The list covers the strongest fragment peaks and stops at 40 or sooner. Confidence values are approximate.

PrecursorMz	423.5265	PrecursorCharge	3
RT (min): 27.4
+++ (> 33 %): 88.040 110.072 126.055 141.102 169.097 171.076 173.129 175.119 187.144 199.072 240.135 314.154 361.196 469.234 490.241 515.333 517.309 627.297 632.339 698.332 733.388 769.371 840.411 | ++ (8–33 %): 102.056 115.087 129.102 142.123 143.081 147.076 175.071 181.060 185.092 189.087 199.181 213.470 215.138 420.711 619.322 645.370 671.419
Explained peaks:
ion	m/z
y1+ +R	175.119
y2+ +W	361.196
y3+ +E	490.241
y4+ +H	627.297
y4++	314.154
y5+ +A	698.332
y6+ +A	769.371
y7+ +A	840.411
y7++	420.711
y8++ +P	469.234
b2-H2O+	199.072
a1+	102.056
a2+	189.087
int(AA-CO)	115.087
int(PA-CO)	141.102
int(AA)	143.081
int(PA)	169.097
int(PAA)	240.135
immonium D	88.040
immonium H	110.072
ID: ESDPAAAHEWR
Estimated probability: 99%
Calculated monoisotopic mass: 1267.5582 Da
Neutral mass: 1267.558 Da
Order taken from the database: E1-D3

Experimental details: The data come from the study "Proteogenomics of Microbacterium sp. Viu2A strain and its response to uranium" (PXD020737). Source species: Microbacterium sp. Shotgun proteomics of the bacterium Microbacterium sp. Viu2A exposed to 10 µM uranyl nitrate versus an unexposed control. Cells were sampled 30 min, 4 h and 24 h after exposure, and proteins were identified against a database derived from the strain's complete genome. Experimental condition: strain: Viu2A. Peptides were produced with trypsin as the protease. Mass spectrometer used: Q Exactive HF.